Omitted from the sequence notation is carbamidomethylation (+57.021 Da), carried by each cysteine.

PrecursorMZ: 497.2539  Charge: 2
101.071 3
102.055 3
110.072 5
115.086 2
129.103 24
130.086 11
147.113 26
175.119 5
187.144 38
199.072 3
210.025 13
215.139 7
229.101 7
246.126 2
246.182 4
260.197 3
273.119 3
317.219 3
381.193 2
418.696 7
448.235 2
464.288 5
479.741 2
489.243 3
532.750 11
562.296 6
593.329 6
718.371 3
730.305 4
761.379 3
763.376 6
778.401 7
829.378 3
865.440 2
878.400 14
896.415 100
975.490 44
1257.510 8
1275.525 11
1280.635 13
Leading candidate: QSGQEFAVK (confidence 0.99)
Mods: none | Chemical formula: C43H68N12O15 | Calculated monoisotopic mass: 992.4927 Da | Cleavages seen: 8 of 8 | From protein: Ribosomal protein S6 kinase alpha-4 (RPS6KA4, O75676) | Residues: 432-440 | Measured neutral mass: 992.493 Da | Residues the ladder does not order: none
Assigned peaks: 147.113 y1; 129.103 y1-18; 130.086 y1-17; 778.401 y7; 593.329 y5; 464.288 y4; 246.182 y2; 317.219 y3; 761.379 y7-17; 273.119 b3; 101.071 a1; 829.378 b8-18; 102.055 Imm-E; 199.072 b2-17; 865.440 y8; 381.193 y7-17(2+)

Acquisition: Origin (species): Homo sapiens. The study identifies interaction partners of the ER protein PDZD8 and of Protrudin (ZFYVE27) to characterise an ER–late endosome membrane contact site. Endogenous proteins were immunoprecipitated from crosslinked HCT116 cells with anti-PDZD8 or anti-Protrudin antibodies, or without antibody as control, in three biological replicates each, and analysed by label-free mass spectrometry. Proteins were proteolysed with trypsin. For these measurements the instrument was Q Exactive Plus. The peak lists were processed by MaxQuant, which moves fragments of known charge to their 1+ m/z.